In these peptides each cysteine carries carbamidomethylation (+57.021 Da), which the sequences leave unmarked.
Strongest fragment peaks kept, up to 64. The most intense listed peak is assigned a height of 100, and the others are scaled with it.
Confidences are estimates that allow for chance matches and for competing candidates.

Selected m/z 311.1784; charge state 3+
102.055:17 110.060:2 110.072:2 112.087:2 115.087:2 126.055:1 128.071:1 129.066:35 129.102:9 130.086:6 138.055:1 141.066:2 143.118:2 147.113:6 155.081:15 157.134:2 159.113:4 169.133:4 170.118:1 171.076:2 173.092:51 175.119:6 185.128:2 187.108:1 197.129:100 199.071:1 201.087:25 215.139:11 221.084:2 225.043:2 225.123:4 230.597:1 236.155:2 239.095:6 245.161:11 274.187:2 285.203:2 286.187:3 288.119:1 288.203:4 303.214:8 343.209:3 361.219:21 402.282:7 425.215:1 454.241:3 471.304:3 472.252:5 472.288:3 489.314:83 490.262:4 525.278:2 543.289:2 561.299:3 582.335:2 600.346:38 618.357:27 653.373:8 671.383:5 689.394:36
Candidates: {"EIAESVRK": 0.50, "ELAESVRK": 0.50}
Neutral mass: 930.513 Da
Peak assignments for the leading candidate:
102.055  a1
112.087  R-17 immonium
129.102  y1-18
130.086  y1-17
147.113  y1
157.134  internal IA-28
159.113  internal SV-28
173.092  internal AE-28
185.128  internal IA
187.108  internal SV
201.087  internal AE
215.139  a2
225.123  b2-18
236.155  y4-18^2
245.161  y4^2
285.203  y2-18
286.187  y2-17
288.119  internal AES
303.214  y2
343.209  internal SVR
402.282  y3
471.304  y4-18
472.252  internal ESVR
472.288  y4-17
489.314  y4
600.346  y5-18
618.357  y5
671.383  y6-18
689.394  y6

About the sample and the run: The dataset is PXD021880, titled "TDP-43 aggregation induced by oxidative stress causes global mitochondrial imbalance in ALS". Sample species: Mus musculus. Digestion of the proteins employed trypsin. Spectra from Q Exactive HF. Note that fragments of known charge are reported as if singly charged.